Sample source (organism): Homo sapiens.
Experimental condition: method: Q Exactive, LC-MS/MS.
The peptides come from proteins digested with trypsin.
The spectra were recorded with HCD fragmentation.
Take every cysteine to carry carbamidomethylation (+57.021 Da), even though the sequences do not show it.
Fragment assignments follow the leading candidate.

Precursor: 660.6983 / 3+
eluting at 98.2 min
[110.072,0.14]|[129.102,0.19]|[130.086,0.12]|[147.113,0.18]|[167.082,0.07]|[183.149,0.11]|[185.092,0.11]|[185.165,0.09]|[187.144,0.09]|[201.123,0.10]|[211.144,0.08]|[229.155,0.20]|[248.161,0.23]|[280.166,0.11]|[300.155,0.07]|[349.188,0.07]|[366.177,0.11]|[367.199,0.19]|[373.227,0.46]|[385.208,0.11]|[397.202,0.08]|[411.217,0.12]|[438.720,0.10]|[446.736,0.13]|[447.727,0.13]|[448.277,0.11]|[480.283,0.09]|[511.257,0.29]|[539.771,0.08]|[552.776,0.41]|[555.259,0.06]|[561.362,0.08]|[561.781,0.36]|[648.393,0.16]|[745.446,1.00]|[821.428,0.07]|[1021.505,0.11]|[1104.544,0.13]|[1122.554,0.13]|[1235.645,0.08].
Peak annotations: 110.072 is imm H, 129.102 is y1-H2O, 130.086 is y1-NH3, 147.113 is y1, 167.082 is int PS-H2O, 183.149 is int LP-CO, 185.092 is int PS, 201.123 is a2, 211.144 is int LP, 248.161 is y2, 366.177 is b3, 373.227 is y7^2+, 385.208 is int PSLS, 411.217 is b7^2+, 446.736 is b8^2+, 448.277 is y4, 511.257 is b9^2+, 552.776 is b10-H2O^2+, 561.362 is y5, 561.781 is b10^2+, 648.393 is y6, 745.446 is y7, 821.428 is b7, 1021.505 is b9, 1104.544 is b10-H2O, 1122.554 is b10, 1235.645 is b11
Best candidate: LDHVRAEAETLPSLSITK
Estimated probability: 99%
Formula: C86H146N24O29; Theoretical neutral mass: 1979.0688 Da; Mass error: +2.2 ppm; Share of listed intensity explained: 79%; Bonds covered: 11 of 17; Order taken from the database: L1-H3, V4-E7, S15-I16